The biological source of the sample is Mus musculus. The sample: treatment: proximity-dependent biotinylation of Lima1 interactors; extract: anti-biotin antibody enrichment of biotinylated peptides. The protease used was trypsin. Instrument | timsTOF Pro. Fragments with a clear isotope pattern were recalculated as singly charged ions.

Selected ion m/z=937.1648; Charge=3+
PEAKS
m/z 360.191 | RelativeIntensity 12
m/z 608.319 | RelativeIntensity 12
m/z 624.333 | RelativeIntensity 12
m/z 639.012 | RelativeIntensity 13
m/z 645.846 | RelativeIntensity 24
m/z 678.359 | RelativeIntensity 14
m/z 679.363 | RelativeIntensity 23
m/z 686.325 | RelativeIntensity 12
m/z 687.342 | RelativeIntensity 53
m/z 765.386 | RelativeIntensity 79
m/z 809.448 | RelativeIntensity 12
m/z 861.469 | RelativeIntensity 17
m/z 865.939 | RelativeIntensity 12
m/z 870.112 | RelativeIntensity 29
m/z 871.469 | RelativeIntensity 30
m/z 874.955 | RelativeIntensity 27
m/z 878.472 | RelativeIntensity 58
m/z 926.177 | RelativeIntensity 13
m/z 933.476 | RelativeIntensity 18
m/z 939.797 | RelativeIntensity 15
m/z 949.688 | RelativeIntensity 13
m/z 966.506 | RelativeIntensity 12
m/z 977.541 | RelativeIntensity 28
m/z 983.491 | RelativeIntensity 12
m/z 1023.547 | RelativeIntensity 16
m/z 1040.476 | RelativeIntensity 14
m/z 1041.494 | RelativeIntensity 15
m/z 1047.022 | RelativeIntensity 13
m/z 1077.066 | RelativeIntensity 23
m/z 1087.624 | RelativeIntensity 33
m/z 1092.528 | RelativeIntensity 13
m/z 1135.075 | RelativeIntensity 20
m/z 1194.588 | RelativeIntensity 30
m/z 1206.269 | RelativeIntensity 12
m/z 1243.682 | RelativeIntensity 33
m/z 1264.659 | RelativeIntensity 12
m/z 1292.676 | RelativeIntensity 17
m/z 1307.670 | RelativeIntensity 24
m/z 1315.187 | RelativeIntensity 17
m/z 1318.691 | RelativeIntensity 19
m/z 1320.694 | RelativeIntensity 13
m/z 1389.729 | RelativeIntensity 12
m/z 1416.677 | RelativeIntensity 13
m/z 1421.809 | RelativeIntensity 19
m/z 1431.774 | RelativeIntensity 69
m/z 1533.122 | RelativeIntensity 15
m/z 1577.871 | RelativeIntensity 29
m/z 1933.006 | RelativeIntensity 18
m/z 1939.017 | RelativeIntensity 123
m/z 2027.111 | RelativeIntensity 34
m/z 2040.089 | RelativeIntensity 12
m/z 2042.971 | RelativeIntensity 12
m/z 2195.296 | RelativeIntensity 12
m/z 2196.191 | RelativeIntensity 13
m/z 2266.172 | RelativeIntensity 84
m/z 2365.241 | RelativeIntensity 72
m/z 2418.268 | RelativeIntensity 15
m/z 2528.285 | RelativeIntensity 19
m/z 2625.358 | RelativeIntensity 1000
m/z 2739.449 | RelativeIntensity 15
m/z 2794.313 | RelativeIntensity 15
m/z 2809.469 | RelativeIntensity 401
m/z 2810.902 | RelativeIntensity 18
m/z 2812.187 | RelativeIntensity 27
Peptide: ALPYVNNVPHLGNIIGC[Carbamidomethyl]VLSADVFAR 0.90
Modified residues: carbamidomethylation on C17 | Formula: C127H201N35O35S | Calculated monoisotopic mass: 2808.4745 Da | Error: -0.7 ppm | Share of listed intensity explained: 72% | From protein: Methionine--tRNA ligase, cytoplasmic (Mars1, Q68FL6) | Protein positions: 273-298 | Species: Mus musculus | Order not shown by the fragments: A1-L2, N6-V8, P9-N13, G16-C17, A21-R26
Annotated peaks:
y6 678.359
y7 765.386
y8 878.472
y9 977.541
y11 1194.588
y12 1307.670
y18 1939.017
y21 2266.172
y22 2365.241
y23 2528.285
y23^2 1264.659
y24 2625.358
b8 871.469
b13 1389.729
b18^2 966.506
b19-18 2027.111
parent 2809.469
PYV internal 360.191
PYVNNV internal 687.342